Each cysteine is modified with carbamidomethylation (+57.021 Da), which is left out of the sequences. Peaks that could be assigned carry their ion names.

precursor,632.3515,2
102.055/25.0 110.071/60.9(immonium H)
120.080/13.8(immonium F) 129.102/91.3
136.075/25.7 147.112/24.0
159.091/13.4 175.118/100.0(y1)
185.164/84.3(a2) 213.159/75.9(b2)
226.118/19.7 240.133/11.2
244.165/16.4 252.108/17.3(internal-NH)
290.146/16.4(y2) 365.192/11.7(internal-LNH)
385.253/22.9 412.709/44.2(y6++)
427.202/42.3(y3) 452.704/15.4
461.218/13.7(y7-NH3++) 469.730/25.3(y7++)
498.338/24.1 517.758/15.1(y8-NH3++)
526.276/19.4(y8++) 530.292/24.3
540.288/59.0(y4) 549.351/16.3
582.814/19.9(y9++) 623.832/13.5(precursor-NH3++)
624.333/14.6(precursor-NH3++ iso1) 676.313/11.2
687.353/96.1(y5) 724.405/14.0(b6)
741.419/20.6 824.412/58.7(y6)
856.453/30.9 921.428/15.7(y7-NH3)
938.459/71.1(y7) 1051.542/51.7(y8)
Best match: VLLNHFIHDR
Probability: 0.99
Molecular formula: C58H90N18O14
Theoretical neutral mass: 1262.6884 Da
Error: +0.0 ppm
Bond coverage: 9 of 9
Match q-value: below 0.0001
Protein's organism: Mytilus edulis
Stretches of unproven order: none

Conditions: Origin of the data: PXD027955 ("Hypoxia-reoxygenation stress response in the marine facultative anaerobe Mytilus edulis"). The sample under study is from Mytilus edulis. Sample conditions: material: digestive gland mitochondria; extract: phosphoprotein enrichment; treatment: hypoxia-reoxygenation (10 min anoxia, 15 min reoxygenation). The proteins were cleaved with trypsin. Acquisition instrument: Q Exactive.